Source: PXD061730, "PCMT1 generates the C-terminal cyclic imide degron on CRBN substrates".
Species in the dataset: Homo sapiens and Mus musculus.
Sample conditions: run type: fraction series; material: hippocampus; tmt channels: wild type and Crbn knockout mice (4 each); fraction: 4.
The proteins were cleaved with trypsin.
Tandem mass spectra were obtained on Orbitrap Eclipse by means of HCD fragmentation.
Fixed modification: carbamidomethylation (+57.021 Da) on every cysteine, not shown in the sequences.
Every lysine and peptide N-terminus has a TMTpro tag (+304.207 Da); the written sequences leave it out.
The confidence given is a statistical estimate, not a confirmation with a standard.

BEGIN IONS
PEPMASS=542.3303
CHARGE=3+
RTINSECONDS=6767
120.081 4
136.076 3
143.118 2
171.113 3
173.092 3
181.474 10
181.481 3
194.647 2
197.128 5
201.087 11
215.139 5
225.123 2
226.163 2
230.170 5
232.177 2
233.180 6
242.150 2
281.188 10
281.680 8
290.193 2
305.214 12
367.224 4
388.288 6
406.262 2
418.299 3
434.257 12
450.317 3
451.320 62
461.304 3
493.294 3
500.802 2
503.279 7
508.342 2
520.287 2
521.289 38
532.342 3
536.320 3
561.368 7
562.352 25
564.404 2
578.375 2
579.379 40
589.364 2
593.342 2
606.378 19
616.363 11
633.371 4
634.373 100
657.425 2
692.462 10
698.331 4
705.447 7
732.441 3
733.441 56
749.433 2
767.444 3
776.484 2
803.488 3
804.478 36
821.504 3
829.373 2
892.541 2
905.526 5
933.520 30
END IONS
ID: ESLVAEIQK
Estimated probability: 0.99
Mass error: -0.1 ppm; Bonds covered: 8 of 8; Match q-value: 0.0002; Protein: Histidine--tRNA ligase, mitochondrial (Hars2, Q99KK9); Residues: 492-500; Species: Mus musculus; Neutral mass: 1623.969 Da; Stretches of unproven order: none
Peak labels:
143.12	int VA-CO
171.11	int VA
173.09	int AE-CO
201.09	int AE
226.16	y1++
242.15	int IQ
281.68	y2-NH3++
290.19	y2++
305.21	whole tag
406.26	a1+
434.26	b1+
451.32	y1+
493.29	a2+
503.28	b2-H2O+
521.29	b2+
561.37	y2-H2O+
562.35	y2-NH3+
579.38	y2+
606.38	a3+
616.36	b3-H2O+
634.37	b3+
692.46	y3+
705.45	a4+
733.44	b4+
776.48	a5+
803.49	y4-H2O+
804.48	b5+
821.50	y4+
892.54	y5+
905.53	a6+
933.52	b6+